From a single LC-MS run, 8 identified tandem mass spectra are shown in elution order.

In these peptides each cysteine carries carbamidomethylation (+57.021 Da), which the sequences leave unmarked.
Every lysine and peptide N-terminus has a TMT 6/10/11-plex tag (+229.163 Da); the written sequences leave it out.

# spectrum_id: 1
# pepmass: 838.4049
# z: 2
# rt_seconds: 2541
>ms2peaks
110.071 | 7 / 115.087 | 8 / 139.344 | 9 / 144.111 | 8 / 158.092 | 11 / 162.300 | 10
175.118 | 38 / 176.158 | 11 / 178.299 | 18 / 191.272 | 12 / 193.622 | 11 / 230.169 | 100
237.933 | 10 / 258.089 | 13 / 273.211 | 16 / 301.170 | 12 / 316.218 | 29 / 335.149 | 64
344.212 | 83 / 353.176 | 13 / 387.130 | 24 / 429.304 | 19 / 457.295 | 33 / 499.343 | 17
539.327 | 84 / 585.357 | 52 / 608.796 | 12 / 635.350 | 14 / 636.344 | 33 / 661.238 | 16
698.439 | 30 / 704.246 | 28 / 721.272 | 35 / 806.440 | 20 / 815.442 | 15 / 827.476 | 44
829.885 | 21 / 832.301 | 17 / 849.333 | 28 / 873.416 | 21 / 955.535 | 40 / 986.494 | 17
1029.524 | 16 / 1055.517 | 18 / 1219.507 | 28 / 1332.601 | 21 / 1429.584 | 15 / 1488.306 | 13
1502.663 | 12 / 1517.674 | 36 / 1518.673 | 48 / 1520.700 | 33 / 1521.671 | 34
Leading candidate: NIQLEQPCECR - 99%
Precursor mass error: -4.1 ppm
Intensity explained: 55%
Ion assignments: y1-NH3 = 158.092 | y1 = 175.118 | whole tag = 230.169 | internal-PC = 258.089 | a1 = 316.218 | y2 = 335.149 | b1 = 344.212 | internal-PCE = 387.130 | a2 = 429.304 | b2 = 457.295 | b3 = 585.357 | b4 = 698.439 | y5-NH3 = 704.246 | y5 = 721.272 | b5 = 827.476 | precursor-NH3^2 = 829.885 | y6-NH3 = 832.301 | y6 = 849.333 | b6 = 955.535 | y9 = 1219.507 | y10 = 1332.601

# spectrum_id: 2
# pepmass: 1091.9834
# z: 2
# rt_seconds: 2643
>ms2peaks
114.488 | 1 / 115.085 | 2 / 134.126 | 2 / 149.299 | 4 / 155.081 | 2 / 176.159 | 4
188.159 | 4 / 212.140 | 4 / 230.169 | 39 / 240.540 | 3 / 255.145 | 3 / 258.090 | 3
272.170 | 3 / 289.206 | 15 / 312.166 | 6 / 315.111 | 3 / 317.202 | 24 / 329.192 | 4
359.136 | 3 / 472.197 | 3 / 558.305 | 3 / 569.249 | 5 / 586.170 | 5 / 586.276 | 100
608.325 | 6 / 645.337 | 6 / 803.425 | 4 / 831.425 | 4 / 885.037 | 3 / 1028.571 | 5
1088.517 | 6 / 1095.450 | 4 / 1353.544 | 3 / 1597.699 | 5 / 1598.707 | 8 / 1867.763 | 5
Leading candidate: SPGSSWQEYGSSDPCGPR - 90%
Precursor mass error: -3.0 ppm
Intensity explained: 82%
From protein: Proline-rich coiled-coil 2B (Prrc2b, F8WHT3)
Protein positions: 1241-1258
Protein's organism: Mus musculus
Ion assignments: internal-PG = 155.081 | whole tag = 230.169 | y2-NH3 = 255.145 | internal-PC = 258.090 | y2 = 272.170 | a1 = 289.206 | y3-NH3 = 312.166 | internal-PCG = 315.111 | b1 = 317.202 | y3 = 329.192 | y4-NH3 = 472.197 | b4 = 558.305 | y5-NH3 = 569.249 | y5 = 586.276 | b5 = 645.337 | a6 = 803.425 | b6 = 831.425 | b8 = 1088.517 | y10 = 1095.450 | b13 = 1597.699 | b13+i = 1598.707

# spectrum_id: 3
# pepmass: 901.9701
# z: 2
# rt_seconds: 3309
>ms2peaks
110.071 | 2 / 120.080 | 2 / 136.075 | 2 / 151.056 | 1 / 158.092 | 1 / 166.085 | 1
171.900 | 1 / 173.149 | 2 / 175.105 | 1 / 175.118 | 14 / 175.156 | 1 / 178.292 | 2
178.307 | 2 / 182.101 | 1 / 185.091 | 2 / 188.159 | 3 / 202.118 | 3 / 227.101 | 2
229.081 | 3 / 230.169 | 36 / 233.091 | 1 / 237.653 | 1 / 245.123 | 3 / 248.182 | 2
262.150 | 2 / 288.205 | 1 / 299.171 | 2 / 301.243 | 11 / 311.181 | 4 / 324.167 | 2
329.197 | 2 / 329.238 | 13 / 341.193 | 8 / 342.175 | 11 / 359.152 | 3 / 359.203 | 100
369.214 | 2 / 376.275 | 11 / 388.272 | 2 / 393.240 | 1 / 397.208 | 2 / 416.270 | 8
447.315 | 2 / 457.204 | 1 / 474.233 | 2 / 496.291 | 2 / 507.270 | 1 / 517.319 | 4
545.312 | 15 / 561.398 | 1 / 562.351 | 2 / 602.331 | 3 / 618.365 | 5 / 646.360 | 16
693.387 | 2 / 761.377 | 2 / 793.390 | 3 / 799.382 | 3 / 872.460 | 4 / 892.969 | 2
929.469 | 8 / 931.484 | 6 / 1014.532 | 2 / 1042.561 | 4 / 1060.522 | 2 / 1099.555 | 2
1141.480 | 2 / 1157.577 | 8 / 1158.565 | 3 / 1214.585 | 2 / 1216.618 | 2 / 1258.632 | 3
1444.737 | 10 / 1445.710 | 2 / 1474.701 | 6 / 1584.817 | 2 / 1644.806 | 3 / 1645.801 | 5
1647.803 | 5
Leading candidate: VSETPEGISSLDPSR - 99%
Precursor mass error: -0.2 ppm
Intensity explained: 75%
From protein: Cadherin EGF LAG seven-pass G-type receptor 2 (Celsr2, Q9R0M0)
Protein positions: 1767-1781
Protein's organism: Mus musculus
Ion assignments: y1-NH3 = 158.092 | y1 = 175.118 | internal-PS = 185.091 | internal-PE = 227.101 | whole tag = 230.169 | y2-NH3 = 245.123 | y2 = 262.150 | a1 = 301.243 | b1 = 329.238 | y3-H2O = 341.193 | y3-NH3 = 342.175 | y3 = 359.203 | a2 = 388.272 | internal-PEGI = 397.208 | b2 = 416.270 | y4-NH3 = 457.204 | y4 = 474.233 | a3 = 517.319 | b3 = 545.312 | a4 = 618.365 | b4 = 646.360 | y7 = 761.377 | b6 = 872.460 | precursor-H2O^2 = 892.969 | b7 = 929.469 | y9 = 931.484 | b8 = 1042.561 | y10 = 1060.522 | y11 = 1157.577 | b10 = 1216.618 | y12 = 1258.632 | b12 = 1444.737 | y14 = 1474.701

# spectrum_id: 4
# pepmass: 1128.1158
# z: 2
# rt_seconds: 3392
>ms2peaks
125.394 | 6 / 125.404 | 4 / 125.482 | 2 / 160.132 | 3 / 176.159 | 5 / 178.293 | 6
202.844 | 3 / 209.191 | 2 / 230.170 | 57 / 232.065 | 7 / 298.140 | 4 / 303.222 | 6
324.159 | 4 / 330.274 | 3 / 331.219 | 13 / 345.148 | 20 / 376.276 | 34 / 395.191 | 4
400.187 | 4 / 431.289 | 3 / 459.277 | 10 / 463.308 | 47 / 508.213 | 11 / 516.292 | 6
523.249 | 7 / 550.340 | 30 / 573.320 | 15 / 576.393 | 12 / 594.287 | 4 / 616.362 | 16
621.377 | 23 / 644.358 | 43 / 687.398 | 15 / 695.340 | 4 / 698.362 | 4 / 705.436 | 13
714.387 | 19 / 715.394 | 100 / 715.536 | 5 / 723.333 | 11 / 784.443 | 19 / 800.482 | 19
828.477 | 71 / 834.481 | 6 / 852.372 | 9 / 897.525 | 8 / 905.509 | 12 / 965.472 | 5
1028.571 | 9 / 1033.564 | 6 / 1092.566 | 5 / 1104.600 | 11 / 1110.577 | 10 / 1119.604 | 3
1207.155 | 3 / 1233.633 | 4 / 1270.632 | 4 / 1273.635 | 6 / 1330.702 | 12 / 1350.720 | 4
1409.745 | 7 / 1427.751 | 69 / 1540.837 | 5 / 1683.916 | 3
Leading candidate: TQGGAALPPEAQAEELSK - 99%
Precursor mass error: -1.8 ppm
Intensity explained: 74%
From protein: Golgb1 protein (Golgb1, B2RWW2)
Protein positions: 119-136
Protein's organism: Mus musculus
Ion assignments: whole tag = 230.170 | internal-PEA = 298.140 | a1 = 303.222 | b1 = 331.219 | y1 = 376.276 | internal-PPEA = 395.191 | a2 = 431.289 | b2 = 459.277 | y2 = 463.308 | b3 = 516.292 | internal-PPEAQ = 523.249 | b4 = 573.320 | y3 = 576.393 | internal-PPEAQA = 594.287 | a5 = 616.362 | b5 = 644.358 | a6 = 687.398 | b6-NH3 = 698.362 | y4 = 705.436 | y11^2 = 714.387 | b6 = 715.394 | a7 = 800.482 | b7 = 828.477 | y5 = 834.481 | y6 = 905.509 | y7 = 1033.564 | y8 = 1104.600 | precursor-NH3^2 = 1119.604 | y9 = 1233.633 | y10 = 1330.702 | b12 = 1350.720 | y11-H2O = 1409.745 | y11 = 1427.751 | y12 = 1540.837

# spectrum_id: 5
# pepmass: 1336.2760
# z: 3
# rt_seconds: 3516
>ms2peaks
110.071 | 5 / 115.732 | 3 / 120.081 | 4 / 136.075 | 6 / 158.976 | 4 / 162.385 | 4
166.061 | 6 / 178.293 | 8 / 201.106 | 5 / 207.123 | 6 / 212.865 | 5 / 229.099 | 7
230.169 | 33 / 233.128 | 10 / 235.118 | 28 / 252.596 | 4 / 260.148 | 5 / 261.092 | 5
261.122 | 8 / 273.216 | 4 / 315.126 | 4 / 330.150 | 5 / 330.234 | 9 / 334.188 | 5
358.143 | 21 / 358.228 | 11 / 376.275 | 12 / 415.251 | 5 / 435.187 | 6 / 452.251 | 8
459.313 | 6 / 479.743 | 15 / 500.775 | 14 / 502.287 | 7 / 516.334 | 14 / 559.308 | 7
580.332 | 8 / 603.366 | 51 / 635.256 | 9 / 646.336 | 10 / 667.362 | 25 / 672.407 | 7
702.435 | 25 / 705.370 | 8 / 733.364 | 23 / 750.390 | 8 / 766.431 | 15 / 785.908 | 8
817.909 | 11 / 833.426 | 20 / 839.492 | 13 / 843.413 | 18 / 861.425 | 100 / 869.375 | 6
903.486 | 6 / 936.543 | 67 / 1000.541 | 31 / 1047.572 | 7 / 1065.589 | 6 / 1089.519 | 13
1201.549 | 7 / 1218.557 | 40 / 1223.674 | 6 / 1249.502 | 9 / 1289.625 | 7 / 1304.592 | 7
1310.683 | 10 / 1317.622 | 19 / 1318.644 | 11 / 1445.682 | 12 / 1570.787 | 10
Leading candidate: QGSGSSQPMEVQEGYGFGSDDPYSSAEPHVSGM(+15.99)K - 99%
Precursor mass error: +0.6 ppm
Intensity explained: 85%
From protein: Transcription intermediary factor 1-beta (Trim28, Q62318)
Protein positions: 436-469
Protein's organism: Mus musculus
Ion assignments: H immonium = 110.071 | F immonium = 120.081 | Y immonium = 136.075 | internal-PM-CO = 201.106 | internal-PH-CO = 207.123 | internal-PM = 229.099 | whole tag = 230.169 | internal-PY-CO = 233.128 | internal-PH = 235.118 | internal-ME = 261.092 | internal-PY = 261.122 | a1 = 330.234 | y4^2 = 334.188 | internal-PME = 358.143 | b1 = 358.228 | y1 = 376.275 | b2 = 415.251 | internal-PYSS = 435.187 | y6^2 = 452.251 | y2-CH4SO = 459.313 | y7^2 = 500.775 | b3 = 502.287 | y3-CH4SO = 516.334 | b4 = 559.308 | y3 = 580.332 | y4-CH4SO = 603.366 | b5 = 646.336 | y4 = 667.362 | y5-CH4SO = 702.435 | a6 = 705.370 | b6 = 733.364 | y5 = 766.431 | y13-CH4SO^2 = 785.908 | y13^2 = 817.909 | a7 = 833.426 | y6-CH4SO = 839.492 | b7-H2O = 843.413 | b7 = 861.425 | y6 = 903.486 | y7-CH4SO = 936.543 | y7 = 1000.541 | y8-CH4SO = 1065.589 | b9 = 1089.519 | b10-NH3 = 1201.549 | b10 = 1218.557 | a11 = 1289.625 | y11-CH4SO = 1310.683 | b11 = 1317.622 | b12 = 1445.682

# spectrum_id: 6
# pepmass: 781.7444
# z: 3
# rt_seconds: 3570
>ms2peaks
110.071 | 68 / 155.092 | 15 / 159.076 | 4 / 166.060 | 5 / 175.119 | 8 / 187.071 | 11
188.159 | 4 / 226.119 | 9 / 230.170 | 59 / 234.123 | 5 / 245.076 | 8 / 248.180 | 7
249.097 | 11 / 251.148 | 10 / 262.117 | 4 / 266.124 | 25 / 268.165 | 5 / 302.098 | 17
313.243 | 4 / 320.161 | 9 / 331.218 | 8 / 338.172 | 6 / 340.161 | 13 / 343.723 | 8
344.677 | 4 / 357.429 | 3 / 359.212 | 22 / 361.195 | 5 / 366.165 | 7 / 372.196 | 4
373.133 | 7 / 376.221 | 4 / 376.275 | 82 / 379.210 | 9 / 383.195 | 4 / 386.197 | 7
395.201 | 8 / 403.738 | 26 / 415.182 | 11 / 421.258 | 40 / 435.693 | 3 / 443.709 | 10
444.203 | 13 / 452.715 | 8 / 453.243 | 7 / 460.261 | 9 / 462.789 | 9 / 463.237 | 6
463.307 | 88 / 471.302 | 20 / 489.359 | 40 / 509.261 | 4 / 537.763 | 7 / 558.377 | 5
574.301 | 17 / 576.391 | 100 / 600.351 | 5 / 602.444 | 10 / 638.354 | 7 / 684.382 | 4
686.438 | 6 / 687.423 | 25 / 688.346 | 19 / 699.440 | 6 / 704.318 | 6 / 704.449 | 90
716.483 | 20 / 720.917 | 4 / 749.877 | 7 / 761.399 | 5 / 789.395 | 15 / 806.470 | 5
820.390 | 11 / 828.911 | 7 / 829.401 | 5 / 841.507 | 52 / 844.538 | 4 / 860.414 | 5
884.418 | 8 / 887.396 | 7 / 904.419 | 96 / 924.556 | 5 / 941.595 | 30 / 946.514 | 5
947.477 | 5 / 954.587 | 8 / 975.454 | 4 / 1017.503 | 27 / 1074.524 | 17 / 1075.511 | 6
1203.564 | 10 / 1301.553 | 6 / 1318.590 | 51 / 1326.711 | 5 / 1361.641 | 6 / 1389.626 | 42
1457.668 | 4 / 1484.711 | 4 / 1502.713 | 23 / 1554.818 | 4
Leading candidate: ETNNTDLGEDAIHQLSK - 99%
Precursor mass error: -0.3 ppm
Intensity explained: 71%
From protein: WD repeat-containing protein 75 second beta-propeller domain-containing protein (Wdr75, Q3TI30)
Protein positions: 793-809
Protein's organism: Mus musculus
Ion assignments: H immonium = 110.071 | internal-GE-CO = 159.076 | internal-GE = 187.071 | whole tag = 230.170 | internal-ED = 245.076 | internal-IH = 251.148 | internal-HQ = 266.124 | internal-GED = 302.098 | a1 = 331.218 | y4-H2O^2 = 343.723 | b1 = 359.212 | internal-GEDA = 373.133 | y1 = 376.275 | internal-IHQ = 379.210 | internal-DLGE = 415.182 | y5^2 = 421.258 | b2 = 460.261 | y2 = 463.307 | y3-H2O = 558.377 | b3 = 574.301 | y3 = 576.391 | y4-H2O = 686.438 | y4-NH3 = 687.423 | b4 = 688.346 | y4 = 704.449 | a5 = 761.399 | b5 = 789.395 | b13^2 = 820.390 | y5 = 841.507 | b14^2 = 884.418 | b6-NH3 = 887.396 | b6 = 904.419 | y6 = 954.587 | b7 = 1017.503 | b8 = 1074.524 | b9 = 1203.564 | b10 = 1318.590 | y10 = 1326.711 | a11 = 1361.641 | b11 = 1389.626 | b12-H2O = 1484.711 | b12 = 1502.713 | y12 = 1554.818

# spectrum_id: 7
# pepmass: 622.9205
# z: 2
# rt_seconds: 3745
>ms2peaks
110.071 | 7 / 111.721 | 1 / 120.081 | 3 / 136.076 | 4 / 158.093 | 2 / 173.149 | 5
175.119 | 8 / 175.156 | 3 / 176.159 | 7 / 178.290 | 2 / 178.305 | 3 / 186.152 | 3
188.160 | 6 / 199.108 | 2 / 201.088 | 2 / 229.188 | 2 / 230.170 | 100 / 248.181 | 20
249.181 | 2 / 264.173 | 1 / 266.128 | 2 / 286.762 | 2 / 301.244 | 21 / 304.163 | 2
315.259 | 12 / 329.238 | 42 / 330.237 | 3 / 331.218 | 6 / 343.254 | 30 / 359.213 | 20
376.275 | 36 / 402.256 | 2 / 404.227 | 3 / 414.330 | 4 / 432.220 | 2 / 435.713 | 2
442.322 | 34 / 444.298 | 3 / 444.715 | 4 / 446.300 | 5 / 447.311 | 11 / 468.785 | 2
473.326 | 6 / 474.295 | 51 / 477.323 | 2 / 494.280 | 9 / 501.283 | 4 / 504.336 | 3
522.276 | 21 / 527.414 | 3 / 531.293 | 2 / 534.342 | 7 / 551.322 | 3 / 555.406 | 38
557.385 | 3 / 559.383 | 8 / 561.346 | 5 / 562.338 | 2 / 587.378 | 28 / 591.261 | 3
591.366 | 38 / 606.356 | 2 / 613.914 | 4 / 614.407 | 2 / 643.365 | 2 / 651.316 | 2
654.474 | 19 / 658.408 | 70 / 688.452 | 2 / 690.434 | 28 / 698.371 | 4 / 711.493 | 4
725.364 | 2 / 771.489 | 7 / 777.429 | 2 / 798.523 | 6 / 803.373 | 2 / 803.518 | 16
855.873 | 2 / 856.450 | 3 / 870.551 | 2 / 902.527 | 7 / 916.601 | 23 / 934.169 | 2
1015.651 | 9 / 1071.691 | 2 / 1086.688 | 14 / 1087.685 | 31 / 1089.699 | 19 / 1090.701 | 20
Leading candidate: VLLVGSAK - 90%; alternatively VIIVGSAK - 10%
Precursor mass error: -0.4 ppm
Intensity explained: 45%
Ion assignments (top candidate): whole tag = 230.170 | a1 = 301.244 | b1 = 329.238 | y1 = 376.275 | a2 = 414.330 | b2 = 442.322 | y2 = 447.311 | a3 = 527.414 | y3 = 534.342 | b3 = 555.406 | y4 = 591.366 | precursor-H2O^2 = 613.914 | precursor-NH3^2 = 614.407 | b4 = 654.474 | y5 = 690.434 | b5 = 711.493 | b6 = 798.523 | y6 = 803.518 | y7 = 916.601

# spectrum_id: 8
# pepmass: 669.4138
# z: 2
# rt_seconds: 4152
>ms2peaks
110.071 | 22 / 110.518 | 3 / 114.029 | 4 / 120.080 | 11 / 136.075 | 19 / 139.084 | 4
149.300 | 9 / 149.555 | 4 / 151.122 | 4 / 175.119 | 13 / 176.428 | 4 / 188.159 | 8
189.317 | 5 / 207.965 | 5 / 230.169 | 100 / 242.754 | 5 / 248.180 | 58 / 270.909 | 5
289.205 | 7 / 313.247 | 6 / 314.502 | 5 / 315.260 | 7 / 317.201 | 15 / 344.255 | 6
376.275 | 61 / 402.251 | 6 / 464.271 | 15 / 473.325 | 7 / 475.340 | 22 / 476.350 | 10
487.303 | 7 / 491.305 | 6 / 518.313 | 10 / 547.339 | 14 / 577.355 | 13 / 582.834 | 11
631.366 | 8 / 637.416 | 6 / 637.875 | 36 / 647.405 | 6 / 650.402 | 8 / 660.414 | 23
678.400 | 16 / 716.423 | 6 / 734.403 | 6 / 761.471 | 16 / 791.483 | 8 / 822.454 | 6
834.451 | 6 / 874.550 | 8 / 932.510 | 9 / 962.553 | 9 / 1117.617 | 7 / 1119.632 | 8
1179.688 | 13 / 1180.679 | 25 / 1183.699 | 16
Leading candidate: SFLTLGNK - 99%
Precursor mass error: +0.8 ppm
Intensity explained: 40%
From protein: ATPase family AAA domain-containing protein 5 (Atad5, Q4QY64)
Protein positions: 1765-1772
Protein's organism: Mus musculus
Ion assignments: F immonium = 120.080 | whole tag = 230.169 | a1 = 289.205 | b1 = 317.201 | y1 = 376.275 | b2 = 464.271 | y3 = 547.339 | b3 = 577.355 | a4 = 650.402 | b4 = 678.400 | y5 = 761.471 | b5 = 791.483 | y6 = 874.550 | b7 = 962.553

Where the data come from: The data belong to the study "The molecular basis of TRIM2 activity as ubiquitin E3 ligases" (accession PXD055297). Species in the dataset: Homo sapiens and Mus musculus. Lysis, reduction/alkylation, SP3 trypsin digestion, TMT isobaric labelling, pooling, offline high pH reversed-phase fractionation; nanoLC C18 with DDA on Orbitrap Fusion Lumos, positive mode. Sample conditions: method: TMT isobaric labelling, high pH reversed-phase fractionation, nanoLC-MS/MS DDA; fraction: fraction 7. Proteins were cut into peptides with trypsin. Ion dissociation was performed by HCD.